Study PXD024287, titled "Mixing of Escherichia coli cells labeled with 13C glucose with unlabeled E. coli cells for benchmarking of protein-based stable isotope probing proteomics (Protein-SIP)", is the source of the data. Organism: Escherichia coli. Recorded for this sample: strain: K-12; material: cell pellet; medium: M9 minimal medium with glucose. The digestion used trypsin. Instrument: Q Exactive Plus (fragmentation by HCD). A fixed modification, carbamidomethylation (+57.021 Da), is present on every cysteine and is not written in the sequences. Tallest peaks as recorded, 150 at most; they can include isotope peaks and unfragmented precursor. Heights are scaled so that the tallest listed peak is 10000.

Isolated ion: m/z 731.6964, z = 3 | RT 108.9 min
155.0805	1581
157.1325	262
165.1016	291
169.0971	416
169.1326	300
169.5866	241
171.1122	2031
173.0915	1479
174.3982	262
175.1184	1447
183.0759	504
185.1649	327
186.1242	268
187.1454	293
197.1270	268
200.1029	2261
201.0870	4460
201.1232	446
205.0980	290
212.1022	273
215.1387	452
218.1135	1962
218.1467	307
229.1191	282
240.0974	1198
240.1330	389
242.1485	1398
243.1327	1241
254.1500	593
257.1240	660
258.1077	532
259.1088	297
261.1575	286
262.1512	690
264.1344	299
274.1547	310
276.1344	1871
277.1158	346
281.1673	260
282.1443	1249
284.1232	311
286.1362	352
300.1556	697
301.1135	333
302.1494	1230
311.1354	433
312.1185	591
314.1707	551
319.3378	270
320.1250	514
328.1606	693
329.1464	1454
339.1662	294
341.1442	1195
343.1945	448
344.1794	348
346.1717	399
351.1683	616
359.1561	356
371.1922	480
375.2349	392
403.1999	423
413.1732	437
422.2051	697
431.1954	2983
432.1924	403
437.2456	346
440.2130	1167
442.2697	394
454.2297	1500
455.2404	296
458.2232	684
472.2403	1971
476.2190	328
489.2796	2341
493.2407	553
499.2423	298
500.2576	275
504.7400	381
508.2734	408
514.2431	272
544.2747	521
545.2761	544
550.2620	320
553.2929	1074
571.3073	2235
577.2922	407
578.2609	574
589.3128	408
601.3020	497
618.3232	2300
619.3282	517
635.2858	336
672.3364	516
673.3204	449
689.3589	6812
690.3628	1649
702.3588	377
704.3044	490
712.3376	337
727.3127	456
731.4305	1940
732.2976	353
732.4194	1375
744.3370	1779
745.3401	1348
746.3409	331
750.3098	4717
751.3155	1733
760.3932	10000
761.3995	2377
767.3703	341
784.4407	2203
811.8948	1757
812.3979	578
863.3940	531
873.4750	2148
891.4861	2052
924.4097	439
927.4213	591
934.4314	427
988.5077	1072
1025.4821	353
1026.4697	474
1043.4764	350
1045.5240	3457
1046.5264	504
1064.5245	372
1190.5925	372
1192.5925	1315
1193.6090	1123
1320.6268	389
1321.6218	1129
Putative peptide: EAVSALPGFEFGDIAAENLSR (firm)
Molecular formula: C97H149N25O33; Calculated monoisotopic mass: 2192.0750 Da; Intensity explained: 52%; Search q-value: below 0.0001; Protein's organism: Escherichia coli; Order not shown by the fragments: E1-A2, S4-A5, P7-F9
Fragment ions:
* 155.0805 = int(PG)
* 171.1122 = int(AV)
* 173.0915 = a2+
* 175.1184 = y1+
* 183.0759 = b2-H2O+
* 201.0870 = b2+
* 201.1232 = int(LS)
* 205.0980 = int(GF)
* 229.1191 = int(DI)
* 259.1088 = int(FE-H2O)
* 262.1512 = y2+
* 277.1158 = int(FE)
* 282.1443 = b3-H2O+
* 300.1556 = b3+
* 302.1494 = int(PGF)
* 320.1250 = int(FGD)
* 371.1922 = int(DIAA)
* 375.2349 = y3+
* 431.1954 = int(PGFE)
* 437.2456 = y8++
* 440.2130 = b5-H2O+
* 458.2232 = b5+
* 489.2796 = y4+
* 553.2929 = b6-H2O+
* 571.3073 = b6+
* 578.2609 = int(PGFEF)
* 601.3020 = y5-NH3+
* 618.3232 = y5+
* 619.3282 = y5+ M+1
* 635.2858 = int(PGFEFG)
* 672.3364 = y6-NH3+
* 689.3589 = y6+
* 690.3628 = y6+ M+1
* 760.3932 = y7+
* 761.3995 = y7+ M+1
* 811.8948 = y15++
* 812.3979 = y15++ M+1
* 873.4750 = y8+
* 988.5077 = y9+
* 1045.5240 = y10+
* 1046.5264 = y10+ M+1
* 1192.5925 = y11+
* 1320.6268 = b13+
* 1321.6218 = y12+